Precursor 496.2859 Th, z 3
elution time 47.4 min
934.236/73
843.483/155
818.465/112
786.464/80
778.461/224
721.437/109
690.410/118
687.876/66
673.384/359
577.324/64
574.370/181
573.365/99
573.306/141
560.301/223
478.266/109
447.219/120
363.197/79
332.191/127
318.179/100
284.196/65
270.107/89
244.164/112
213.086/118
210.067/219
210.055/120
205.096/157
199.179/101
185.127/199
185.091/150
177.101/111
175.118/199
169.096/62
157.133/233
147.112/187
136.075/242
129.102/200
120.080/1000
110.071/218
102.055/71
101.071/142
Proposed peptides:
- IALFSHQLTITSR - 99%
PTMs: none | Formula: C67H111N19O19 | Backbone bonds with an ion: 7 of 12 | Protein match: Catenin alpha-2-like (LOC116299831, A0A6P8IB19) | Location: 1147-1159 | Stretches of unproven order: I1-A2, L3-S5, T9-I10, T11-S12
Peak identities:
Q immonium: 101.071
H immonium: 110.071
F immonium: 120.080
a(2): 157.133
y(1): 175.118
b(2): 185.127
y(3): 363.197
y(8) 2+: 478.266
y(5)-NH3: 560.301
y(5): 577.324
y(6)-NH3: 673.384
y(6): 690.410
y(7): 818.465

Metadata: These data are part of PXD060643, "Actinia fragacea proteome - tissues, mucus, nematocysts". Derived from Actinia fragacea. Recorded for this sample: extract: SDT buffer protein extract, trypsin digest. Digestion protease: trypsin. Instrument of acquisition: Q Exactive HF.